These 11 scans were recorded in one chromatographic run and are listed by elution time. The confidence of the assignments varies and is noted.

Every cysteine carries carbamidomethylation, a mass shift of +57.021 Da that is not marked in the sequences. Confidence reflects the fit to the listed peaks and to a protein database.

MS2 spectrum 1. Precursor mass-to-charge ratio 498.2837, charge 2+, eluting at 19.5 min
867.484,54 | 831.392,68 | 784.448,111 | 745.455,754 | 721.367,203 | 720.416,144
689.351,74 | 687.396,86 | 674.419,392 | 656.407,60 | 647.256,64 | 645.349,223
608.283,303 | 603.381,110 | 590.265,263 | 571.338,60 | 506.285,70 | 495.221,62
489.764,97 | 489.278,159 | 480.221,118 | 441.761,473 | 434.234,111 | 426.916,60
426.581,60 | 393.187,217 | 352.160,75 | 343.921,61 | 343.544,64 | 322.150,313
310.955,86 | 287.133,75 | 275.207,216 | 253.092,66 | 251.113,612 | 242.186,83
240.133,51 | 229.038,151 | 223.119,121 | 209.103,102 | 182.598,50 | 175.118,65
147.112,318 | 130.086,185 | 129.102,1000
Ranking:
* [Acetyl]-AHAASQLKK (prob. 99%)
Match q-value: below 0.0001 | Protein: Ankyrin-3 (ANK3, Q12955)
Peak identities:
  147.112 y1 +K
  275.207 y2 +K
  603.381 y5 +SQL
  674.419 y6 +A
  745.455 y7 +A
  441.761 y8 2+ +H
  251.113 b2 +[Acetyl]-AH
  322.150 b3 +A
  393.187 b4 +A
  480.221 b5 +S
  608.283 b6 +Q
  721.367 b7 +L
  129.102 y1-H2O
  130.086 y1-NH3
  656.407 y6-H2O
  590.265 b6-H2O
  223.119 a2
  489.278 parent-H2O 2+
  209.103 internal HA
  242.186 internal LK
  287.133 internal ASQ

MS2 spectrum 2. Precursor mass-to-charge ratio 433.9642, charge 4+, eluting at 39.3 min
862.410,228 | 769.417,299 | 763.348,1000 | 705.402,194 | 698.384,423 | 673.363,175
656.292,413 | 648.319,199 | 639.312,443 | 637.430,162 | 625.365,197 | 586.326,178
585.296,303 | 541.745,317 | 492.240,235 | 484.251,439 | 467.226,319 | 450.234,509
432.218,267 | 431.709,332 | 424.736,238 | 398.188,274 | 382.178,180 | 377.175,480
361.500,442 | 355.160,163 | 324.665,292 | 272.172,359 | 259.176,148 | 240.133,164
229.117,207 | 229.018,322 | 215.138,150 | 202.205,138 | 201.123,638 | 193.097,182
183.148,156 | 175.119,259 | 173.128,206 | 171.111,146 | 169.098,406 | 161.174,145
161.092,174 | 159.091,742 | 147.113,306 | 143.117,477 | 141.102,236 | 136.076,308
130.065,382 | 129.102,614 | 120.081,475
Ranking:
* NEKLEWAVDDEEKK (prob. 90%)
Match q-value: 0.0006 | Protein: PH and SEC7 domain-containing protein 3 (PSD3, Q9NYI0)
Peak identities:
  147.113 y1 +K
  648.319 y5
  324.665 y5 2+
  763.348 y6 +D
  382.178 y6 2+
  862.410 y7 +V
  431.709 y7 2+
  467.226 y8 2+ +A
  129.102 y1-H2O
  355.160 b3-NH3
  656.292 b11-H2O 2+
  159.091 immonium W

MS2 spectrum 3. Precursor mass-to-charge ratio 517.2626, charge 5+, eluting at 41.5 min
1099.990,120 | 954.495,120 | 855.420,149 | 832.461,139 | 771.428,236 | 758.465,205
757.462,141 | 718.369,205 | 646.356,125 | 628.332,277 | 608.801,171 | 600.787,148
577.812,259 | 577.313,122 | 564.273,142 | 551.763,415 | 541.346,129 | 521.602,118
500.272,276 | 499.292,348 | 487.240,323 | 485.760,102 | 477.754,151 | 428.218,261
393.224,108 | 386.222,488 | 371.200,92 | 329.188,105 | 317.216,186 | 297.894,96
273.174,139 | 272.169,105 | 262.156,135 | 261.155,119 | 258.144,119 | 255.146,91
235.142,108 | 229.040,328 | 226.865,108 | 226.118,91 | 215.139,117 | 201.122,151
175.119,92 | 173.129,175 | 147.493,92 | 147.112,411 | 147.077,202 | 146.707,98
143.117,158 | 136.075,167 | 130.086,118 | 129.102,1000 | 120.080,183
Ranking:
* KSSSSVHLM[Oxidation]EPQTTVVHNATDGIK (prob. 90%)
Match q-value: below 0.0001 | Protein: Isoform 5 of Calcium/calmodulin-dependent protein kinase type II subunit gamma (CAMK2G, Q13555-5)
Peak identities:
  147.112 y1 +K
  317.216 y3 +GI
  718.369 y7
  855.420 y8 +H
  428.218 y8 2+
  954.495 y9 +V
  477.754 y9 2+
  577.812 y11 2+ +TV
  628.332 y12 2+ +T
  487.240 b9 2+
  551.763 b10 2+ +E
  129.102 y1-H2O
  130.086 y1-NH3
  258.144 y5-H2O 2+

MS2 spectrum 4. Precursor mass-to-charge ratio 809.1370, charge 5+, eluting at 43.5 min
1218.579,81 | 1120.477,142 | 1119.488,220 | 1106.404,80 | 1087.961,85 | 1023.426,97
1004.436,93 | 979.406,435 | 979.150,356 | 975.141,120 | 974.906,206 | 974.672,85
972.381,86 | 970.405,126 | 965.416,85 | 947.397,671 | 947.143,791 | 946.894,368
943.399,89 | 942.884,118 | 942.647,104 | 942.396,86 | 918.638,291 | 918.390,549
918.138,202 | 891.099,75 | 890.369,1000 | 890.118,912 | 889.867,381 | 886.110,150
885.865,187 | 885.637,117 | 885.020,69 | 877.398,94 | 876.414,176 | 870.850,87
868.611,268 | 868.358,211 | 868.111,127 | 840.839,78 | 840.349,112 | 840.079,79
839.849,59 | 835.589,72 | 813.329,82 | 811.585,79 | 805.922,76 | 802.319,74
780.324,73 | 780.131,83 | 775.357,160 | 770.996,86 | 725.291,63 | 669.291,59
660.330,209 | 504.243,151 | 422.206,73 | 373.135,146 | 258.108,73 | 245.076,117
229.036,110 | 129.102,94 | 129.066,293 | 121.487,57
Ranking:
* GAEDLSLNRGDEDEDDHEDHDDSEKVNETDGVEAER (prob. 90%)
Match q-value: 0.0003 | Protein: Nucleolar protein 4 (NOL4, O94818)
Peak identities:
  504.243 y4
  660.330 y6 +GV
  775.357 y7 +D
  1119.488 y10 +NET
  965.416 y17 2+
  770.996 y20 3+ +HED
  129.066 b2 +GA
  258.108 b3 +E
  373.135 b4 +D

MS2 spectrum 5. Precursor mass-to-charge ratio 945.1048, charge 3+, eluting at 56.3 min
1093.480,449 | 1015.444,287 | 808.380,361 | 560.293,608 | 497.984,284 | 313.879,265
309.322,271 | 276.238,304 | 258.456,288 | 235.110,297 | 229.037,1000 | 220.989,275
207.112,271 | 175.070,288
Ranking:
* AYLQGVAEDRDYMSDSEVSSTRPTR (prob. 60%)
Peak identities:
  560.293 y10 2+
  808.380 y14 2+
  235.110 b2 +AY
  1015.444 b18 2+
  1093.480 b20-H2O 2+
  207.112 a2
  175.070 internal SS

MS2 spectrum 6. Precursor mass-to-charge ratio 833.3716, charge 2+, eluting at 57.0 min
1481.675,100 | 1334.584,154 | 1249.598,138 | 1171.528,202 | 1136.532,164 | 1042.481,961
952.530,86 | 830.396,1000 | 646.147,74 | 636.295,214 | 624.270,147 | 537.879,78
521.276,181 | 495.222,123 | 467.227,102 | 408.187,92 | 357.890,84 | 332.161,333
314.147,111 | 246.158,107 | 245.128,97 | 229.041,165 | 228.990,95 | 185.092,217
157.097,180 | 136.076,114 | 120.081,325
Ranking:
* SPFYEPDPQETEAR (prob. 90%)
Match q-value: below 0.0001 | Protein: Striated muscle preferentially expressed protein kinase (SPEG, Q15772)
Peak identities:
  246.158 y2 +AR
  830.396 y7
  1042.481 y9 +PD
  1171.528 y10 +E
  1334.584 y11 +Y
  1481.675 y12 +F
  185.092 b2 +SP
  332.161 b3 +F
  495.222 b4 +Y
  624.270 b5 +E
  314.147 b3-H2O
  157.097 a2
  467.227 a4
  245.128 internal PF
  120.081 immonium F
  136.076 immonium Y

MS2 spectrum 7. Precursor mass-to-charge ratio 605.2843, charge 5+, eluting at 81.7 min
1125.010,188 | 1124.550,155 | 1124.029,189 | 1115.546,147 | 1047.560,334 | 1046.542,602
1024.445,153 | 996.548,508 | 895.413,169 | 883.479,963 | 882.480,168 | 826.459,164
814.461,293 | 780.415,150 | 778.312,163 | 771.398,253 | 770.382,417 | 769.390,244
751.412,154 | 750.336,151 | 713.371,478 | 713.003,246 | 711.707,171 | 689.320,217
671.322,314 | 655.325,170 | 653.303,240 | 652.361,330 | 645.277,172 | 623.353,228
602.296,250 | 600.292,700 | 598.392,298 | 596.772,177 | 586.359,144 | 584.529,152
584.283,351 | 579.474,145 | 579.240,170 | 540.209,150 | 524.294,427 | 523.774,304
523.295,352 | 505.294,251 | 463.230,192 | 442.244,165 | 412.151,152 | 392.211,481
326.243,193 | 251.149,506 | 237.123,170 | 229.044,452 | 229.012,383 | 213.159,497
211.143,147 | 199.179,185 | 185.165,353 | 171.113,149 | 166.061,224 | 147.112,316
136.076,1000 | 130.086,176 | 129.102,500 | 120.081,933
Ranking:
* IHTYSSPTFCDHCGSLLYGLIHQGMK (prob. 90%)
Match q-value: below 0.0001 | Protein: Protein kinase C beta type (PRKCB, P05771)
Peak identities:
  147.112 y1 +K
  463.230 y4 +QGM
  600.292 y5 +H
  713.371 y6 +I
  826.459 y7 +L
  883.479 y8 +G
  442.244 y8 2+
  1046.542 y9 +Y
  523.774 y9 2+
  251.149 b2 +IH
  602.296 b5 +TYS
  689.320 b6 +S
  129.102 y1-H2O
  130.086 y1-NH3
  584.283 b5-H2O
  671.322 b6-H2O
  120.081 immonium F
  136.076 immonium Y

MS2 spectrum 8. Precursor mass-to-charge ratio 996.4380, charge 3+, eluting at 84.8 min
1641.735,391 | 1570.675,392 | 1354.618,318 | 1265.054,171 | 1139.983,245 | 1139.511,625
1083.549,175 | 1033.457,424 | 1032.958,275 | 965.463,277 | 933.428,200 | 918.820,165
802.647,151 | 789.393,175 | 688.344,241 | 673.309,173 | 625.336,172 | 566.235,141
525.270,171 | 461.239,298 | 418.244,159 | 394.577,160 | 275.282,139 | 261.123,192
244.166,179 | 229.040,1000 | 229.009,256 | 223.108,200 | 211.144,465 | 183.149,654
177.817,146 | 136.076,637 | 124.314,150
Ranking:
* YSPIYSPDPYYASESEYWTYHGSPK (prob. 90%)
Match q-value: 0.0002 | Protein: Actin-binding LIM protein 3 (ABLIM3, O94929)
Peak identities:
  244.166 y2 +PK
  525.270 y5 +HGS
  688.344 y6 +Y
  789.393 y7 +T
  1354.618 y11
  1570.675 y13 +SE
  1641.735 y14 +A
  1032.958 y17 2+ +PYY
  461.239 b4
  223.108 a2
  136.076 immonium Y
  1033.457 y17 2+ 13C

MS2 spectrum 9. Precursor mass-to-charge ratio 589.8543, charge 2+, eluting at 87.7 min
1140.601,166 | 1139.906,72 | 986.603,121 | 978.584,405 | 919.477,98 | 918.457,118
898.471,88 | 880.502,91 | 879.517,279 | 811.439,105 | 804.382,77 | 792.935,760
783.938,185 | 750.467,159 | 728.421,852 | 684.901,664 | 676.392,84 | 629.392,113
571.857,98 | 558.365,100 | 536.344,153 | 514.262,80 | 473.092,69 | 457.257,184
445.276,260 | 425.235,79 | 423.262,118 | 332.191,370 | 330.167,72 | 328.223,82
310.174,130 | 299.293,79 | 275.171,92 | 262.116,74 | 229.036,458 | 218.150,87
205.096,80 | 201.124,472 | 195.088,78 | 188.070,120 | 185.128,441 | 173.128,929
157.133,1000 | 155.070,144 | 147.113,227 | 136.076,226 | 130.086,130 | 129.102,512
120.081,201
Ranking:
* SIVETILIYK (prob. 99%)
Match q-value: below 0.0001 | Protein: Mitogen-activated protein kinase kinase kinase 5 (MAP3K5, Q99683)
Peak identities:
  147.113 y1 +K
  310.174 y2 +Y
  423.262 y3 +I
  536.344 y4 +L
  750.467 y6 +TI
  879.517 y7 +E
  978.584 y8 +V
  201.124 b2 +SI
  129.102 y1-H2O
  130.086 y1-NH3
  173.128 a2
  328.223 internal TIL
  330.167 internal VET
  136.076 immonium Y
Probable second peptide in the scan: ALESPERPFLAILGGAK, charge 3, m/z 590.34; its peaks: b2 185.128, y2 218.150, y3 275.171, y4 332.191, y5 445.276, y10 986.603, b10 1140.601

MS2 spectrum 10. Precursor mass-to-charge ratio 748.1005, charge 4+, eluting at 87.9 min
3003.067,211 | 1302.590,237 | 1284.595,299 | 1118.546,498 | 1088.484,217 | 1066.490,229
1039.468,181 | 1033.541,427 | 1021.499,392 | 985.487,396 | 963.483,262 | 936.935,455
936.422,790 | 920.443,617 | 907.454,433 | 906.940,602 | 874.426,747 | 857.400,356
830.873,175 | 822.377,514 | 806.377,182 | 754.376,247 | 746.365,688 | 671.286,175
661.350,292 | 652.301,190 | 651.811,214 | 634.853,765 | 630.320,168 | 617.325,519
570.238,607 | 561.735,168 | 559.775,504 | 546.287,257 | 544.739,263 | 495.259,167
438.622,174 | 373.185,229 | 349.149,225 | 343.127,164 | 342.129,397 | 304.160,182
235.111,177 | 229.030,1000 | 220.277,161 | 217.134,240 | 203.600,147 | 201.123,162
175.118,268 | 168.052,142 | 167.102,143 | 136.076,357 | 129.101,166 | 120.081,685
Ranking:
* RIDEDESKDITPEDLDPFQEALEER (prob. 90%)
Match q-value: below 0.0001 | Protein: Myelin transcription factor 1-like protein (MYT1L, Q9UL68)
Peak identities:
  175.118 y1 +R
  304.160 y2 +E
  546.287 y4 +LE
  617.325 y5 +A
  746.365 y6 +E
  874.426 y7 +Q
  1021.499 y8 +F
  1118.546 y9 +P
  559.775 y9 2+
  1088.484 b9
  544.739 b9 2+
  651.811 b11 2+ +IT
  822.377 b14 2+ +PED
  936.422 b16 2+ +LD
  857.400 y7-NH3
  1284.595 b11-H2O
  342.129 internal PED
  373.185 internal PFQ
  570.238 internal PEDLD
  120.081 immonium F

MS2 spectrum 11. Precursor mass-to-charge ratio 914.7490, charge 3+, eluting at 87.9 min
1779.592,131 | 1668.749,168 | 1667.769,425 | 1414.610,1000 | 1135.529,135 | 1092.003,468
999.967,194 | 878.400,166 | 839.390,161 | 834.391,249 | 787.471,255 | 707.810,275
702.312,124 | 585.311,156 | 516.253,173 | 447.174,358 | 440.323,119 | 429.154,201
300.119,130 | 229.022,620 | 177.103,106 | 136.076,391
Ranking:
* ESTEIPSPFSPGVPWEYHDSNPNR (prob. 90%)
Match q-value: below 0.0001 | Protein: Leucine-rich repeat-containing protein 7 (LRRC7, Q96NW7)
Peak identities:
  702.312 y6
  839.390 y7 +H
  1414.610 y11
  707.810 y11 2+
  1667.769 y14 +PGV
  834.391 y14 2+
  999.967 y17 2+ +PFS
  1092.003 y19 2+ +PS
  447.174 b4
  300.119 b3-H2O
  429.154 b4-H2O
  136.076 immonium Y

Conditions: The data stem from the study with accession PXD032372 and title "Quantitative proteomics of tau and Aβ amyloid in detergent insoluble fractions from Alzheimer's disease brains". Source species: Homo sapiens. Conditions of this sample: material: frontal cortex; clinical group: Alzheimer's disease. Proteolysis: trypsin. Instrument: Orbitrap Eclipse, HCD.